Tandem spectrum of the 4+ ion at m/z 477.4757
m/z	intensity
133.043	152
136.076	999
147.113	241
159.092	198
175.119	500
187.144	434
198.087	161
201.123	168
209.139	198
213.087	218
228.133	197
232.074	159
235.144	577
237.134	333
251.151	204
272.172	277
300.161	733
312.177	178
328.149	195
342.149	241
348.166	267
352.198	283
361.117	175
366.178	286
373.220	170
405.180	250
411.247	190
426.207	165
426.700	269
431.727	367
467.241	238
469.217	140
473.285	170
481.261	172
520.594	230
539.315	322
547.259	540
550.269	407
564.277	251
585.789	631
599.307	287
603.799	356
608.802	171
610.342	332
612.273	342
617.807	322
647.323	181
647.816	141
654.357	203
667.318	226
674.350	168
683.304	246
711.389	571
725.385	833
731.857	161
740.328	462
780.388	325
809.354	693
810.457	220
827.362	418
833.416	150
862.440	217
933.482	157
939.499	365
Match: HVEM[+15.9949]TSLC[+57.0215]AHWQVHR [very high, 99%]
Molecular formula: C81H123N27O23S2; Calculated monoisotopic mass: 1905.8727 Da; Mass error: +0.5 ppm; Source protein: Collagen alpha-1(XIV) chain (COL14A1, Q05707); Location: 929-943; Neutral mass: 1905.874 Da; Order taken from the database: H1-V2, M4-T5
Explained peaks:
133.043	152	Imm-C(cam)
136.076	999	unassigned
147.113	241	unassigned
159.092	198	Imm-W
175.119	500	y1
187.144	434	unassigned
198.087	161	unassigned
201.123	168	unassigned
209.139	198	a2
213.087	218	unassigned
228.133	197	unassigned
232.074	159	unassigned
235.144	577	unassigned
237.134	333	b2
251.151	204	unassigned
272.172	277	unassigned
300.161	733	unassigned
312.177	178	y2
328.149	195	unassigned
342.149	241	b6-H2O++
348.166	267	b3-H2O
352.198	283	unassigned
361.117	175	unassigned
366.178	286	b3
373.220	170	unassigned
405.180	250	unassigned
411.247	190	y3
426.207	165	unassigned
426.700	269	unassigned
431.727	367	y6++
467.241	238	y7++
469.217	140	unassigned
473.285	170	unassigned
481.261	172	unassigned
520.594	230	unassigned
539.315	322	y4
547.259	540	y8++
550.269	407	unassigned
564.277	251	unassigned
585.789	631	unassigned
599.307	287	unassigned
603.799	356	y9++
608.802	171	unassigned
610.342	332	unassigned
612.273	342	unassigned
617.807	322	unassigned
647.323	181	y10++
647.816	141	unassigned
654.357	203	unassigned
667.318	226	unassigned
674.350	168	unassigned
683.304	246	unassigned
711.389	571	unassigned
725.385	833	y5
731.857	161	unassigned
740.328	462	unassigned
780.388	325	unassigned
809.354	693	unassigned
810.457	220	unassigned
827.362	418	y13-NH3++
833.416	150	unassigned
862.440	217	y6
933.482	157	y7
939.499	365	unassigned

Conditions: Sample from Homo sapiens. Sample details: material: dermis (de-epithelialized skin); extract: 0.5 M sodium chloride (loosely bound ECM fraction). Enzyme: trypsin. The mass spectrometer used for acquisition was Q Exactive.